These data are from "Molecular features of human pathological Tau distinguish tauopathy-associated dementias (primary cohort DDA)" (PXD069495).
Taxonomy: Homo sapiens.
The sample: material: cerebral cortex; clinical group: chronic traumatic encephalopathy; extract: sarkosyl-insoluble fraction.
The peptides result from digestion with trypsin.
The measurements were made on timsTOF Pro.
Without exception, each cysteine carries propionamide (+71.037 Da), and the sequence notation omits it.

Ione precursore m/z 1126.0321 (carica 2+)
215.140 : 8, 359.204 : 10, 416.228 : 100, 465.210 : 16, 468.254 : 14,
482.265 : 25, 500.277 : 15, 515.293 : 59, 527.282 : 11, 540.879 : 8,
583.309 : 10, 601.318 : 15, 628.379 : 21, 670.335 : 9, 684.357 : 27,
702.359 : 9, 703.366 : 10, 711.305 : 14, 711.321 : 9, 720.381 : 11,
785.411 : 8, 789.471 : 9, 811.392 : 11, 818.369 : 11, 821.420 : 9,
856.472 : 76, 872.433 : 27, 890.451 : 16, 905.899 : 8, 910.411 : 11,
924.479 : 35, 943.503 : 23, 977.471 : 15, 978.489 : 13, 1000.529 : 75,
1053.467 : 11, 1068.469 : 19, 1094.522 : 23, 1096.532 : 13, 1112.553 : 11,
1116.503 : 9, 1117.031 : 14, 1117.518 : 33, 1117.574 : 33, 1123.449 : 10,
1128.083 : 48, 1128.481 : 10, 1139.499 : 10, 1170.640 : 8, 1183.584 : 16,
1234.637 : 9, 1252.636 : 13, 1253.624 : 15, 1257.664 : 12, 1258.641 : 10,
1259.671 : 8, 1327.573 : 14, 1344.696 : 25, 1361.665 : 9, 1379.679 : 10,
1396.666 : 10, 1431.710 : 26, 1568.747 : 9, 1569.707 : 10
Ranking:
  PAADLSQQISTAGTEASGTGNM(+15.99)K (prob. 85%)
Molecular formula: C90H151N27O38S; Calculated monoisotopic mass: 2250.0434 Da; Share of listed intensity explained: 18%; Backbone bonds with an ion: 8 of 22; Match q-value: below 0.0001; Protein match: Glycogen phosphorylase, brain form (PYGB, P11216); Residues: 659-681; Species: Homo sapiens; Observed mass: 2250.050 Da
Ion assignments: {"465.210": "y4", "910.411": "y9", "1068.469": "y11 +GT", "1139.499": "y12 +A", "1327.573": "y14 +ST", "1568.747": "y16 +QI", "468.254": "b5", "811.392": "b8 +SQQ", "924.479": "b9 +I", "1112.553": "b11 +ST", "1183.584": "b12 +A", "1117.031": "prec-H2O(2+)", "1117.518": "prec-NH3(2+)"}